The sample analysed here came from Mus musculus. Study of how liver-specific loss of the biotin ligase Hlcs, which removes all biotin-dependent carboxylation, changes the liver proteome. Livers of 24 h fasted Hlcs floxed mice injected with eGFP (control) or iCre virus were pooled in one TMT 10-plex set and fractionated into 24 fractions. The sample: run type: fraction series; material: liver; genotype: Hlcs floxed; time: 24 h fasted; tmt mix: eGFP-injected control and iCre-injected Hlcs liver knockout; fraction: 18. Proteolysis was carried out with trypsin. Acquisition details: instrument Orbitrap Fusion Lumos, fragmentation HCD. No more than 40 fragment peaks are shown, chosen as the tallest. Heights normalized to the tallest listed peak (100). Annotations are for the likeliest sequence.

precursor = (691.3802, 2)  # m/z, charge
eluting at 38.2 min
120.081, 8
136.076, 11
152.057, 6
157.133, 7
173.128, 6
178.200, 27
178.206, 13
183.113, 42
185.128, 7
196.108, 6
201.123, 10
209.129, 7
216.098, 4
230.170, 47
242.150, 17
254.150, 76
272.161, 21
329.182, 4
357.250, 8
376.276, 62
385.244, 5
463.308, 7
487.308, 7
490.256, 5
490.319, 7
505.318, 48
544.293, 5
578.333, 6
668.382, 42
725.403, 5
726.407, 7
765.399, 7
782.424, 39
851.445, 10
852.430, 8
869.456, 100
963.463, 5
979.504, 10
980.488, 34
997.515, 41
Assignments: 376.276 -> y1, 505.318 -> y2, 668.382 -> y3, 782.424 -> y4, 869.456 -> y5, 997.515 -> y6, 201.123 -> b2, 272.161 -> b3, 385.244 -> b4, 487.308 -> y2-H2O, 765.399 -> y4-NH3, 851.445 -> y5-H2O, 852.430 -> y5-NH3, 979.504 -> y6-H2O, 980.488 -> y6-NH3, 490.256 -> y6-H2O 2+, 183.113 -> b2-H2O, 254.150 -> b3-H2O, 173.128 -> a2, 357.250 -> a4, 157.133 -> internal AL-CO, 185.128 -> internal AL, 216.098 -> internal QS, 242.150 -> internal LQ, 329.182 -> internal LQS, 136.076 -> Imm-Y, 230.170 -> tag ion
Call: LSALQSNYEK(+229.16) (confident)
PTMs: a TMT 6/10/11-plex tag on K10 | Formula: C58[13C]4H101N14[15N]O20 | Theoretical neutral mass: 1380.7452 Da | Mass error: +0.5 ppm | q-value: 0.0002 | Organism: Mus musculus | Order not fixed by the main ion series: L1-S2